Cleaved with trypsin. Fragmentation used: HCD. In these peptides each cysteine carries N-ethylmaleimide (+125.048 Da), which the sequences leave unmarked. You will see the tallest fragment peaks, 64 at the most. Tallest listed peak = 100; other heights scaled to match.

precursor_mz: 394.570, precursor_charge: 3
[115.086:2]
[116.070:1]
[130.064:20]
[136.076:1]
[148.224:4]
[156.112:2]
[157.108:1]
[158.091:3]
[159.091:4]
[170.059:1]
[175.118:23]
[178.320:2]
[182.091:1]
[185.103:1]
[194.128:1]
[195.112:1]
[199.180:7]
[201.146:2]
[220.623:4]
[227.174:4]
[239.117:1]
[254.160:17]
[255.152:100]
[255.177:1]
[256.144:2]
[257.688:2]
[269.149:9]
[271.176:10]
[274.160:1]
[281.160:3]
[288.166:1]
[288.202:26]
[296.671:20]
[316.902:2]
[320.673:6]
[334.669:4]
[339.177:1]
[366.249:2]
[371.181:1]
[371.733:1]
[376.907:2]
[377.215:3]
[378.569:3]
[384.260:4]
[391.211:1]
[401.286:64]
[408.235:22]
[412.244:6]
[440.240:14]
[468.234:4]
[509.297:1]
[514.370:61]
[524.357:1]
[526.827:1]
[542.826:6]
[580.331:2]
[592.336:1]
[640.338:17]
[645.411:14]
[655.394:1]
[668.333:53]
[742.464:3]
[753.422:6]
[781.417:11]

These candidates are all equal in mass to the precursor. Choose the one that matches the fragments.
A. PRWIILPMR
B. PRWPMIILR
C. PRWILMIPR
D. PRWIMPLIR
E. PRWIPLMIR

Answer: B

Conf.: 0.99
Fragment assignments:
401.286 → y3
514.370 → y4
668.333 → b5
288.202 → y2
175.118 → y1
640.338 → a5
254.160 → b2
440.240 → b3
645.411 → y5
781.417 → b6
271.176 → y2-NH3
269.149 → b4^2
199.180 → int II-CO
753.422 → a6
412.244 → a3
542.826 → y8^2
227.174 → int II
159.091 → imm W
334.669 → b5^2
220.623 → b3^2
384.260 → y3-NH3
158.091 → y1-NH3
742.464 → y6
201.146 → y3^2
257.688 → y4^2
371.733 → y6^2
157.108 → y1-H2O
391.211 → b6^2